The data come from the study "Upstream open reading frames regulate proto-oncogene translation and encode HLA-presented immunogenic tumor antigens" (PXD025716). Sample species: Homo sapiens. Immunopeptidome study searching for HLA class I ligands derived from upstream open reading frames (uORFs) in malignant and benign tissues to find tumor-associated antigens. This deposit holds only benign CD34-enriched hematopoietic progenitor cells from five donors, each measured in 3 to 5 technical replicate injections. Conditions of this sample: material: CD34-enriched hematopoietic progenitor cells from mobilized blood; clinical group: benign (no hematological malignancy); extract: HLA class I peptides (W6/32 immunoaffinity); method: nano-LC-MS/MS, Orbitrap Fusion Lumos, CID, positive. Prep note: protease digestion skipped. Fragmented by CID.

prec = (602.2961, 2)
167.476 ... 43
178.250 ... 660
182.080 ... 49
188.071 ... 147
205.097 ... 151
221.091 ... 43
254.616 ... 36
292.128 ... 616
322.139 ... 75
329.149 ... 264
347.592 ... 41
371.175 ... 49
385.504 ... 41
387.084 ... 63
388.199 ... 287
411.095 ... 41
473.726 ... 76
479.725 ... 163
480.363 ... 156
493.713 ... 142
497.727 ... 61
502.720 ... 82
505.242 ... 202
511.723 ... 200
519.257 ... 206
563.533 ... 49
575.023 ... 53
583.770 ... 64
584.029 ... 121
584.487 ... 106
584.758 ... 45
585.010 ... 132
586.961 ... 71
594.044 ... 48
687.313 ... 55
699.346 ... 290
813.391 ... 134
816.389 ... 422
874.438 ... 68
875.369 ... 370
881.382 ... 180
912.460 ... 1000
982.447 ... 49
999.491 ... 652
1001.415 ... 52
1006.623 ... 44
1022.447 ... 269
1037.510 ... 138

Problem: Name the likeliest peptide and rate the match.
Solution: KQMPDVNVSW
Chance of being right: 99%
Could also be: nothing close

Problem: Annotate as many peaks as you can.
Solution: 205.097 -> y(1) | 292.128 -> y(2) | 505.242 -> y(4) | 816.389 -> y(7) | 388.199 -> b(3) | 699.346 -> b(6) | 813.391 -> b(7) | 912.460 -> b(8) | 999.491 -> b(9) | 371.175 -> b(3)-NH3

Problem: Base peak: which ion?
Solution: Peak m/z 912.460 -> b(8): the first 8 residues (KQMPDVNV), charge 1+.

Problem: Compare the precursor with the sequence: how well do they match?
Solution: Calc. m/z 602.2950, error +1.9 ppm.

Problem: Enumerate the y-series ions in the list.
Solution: y1, y2, y4 and y7.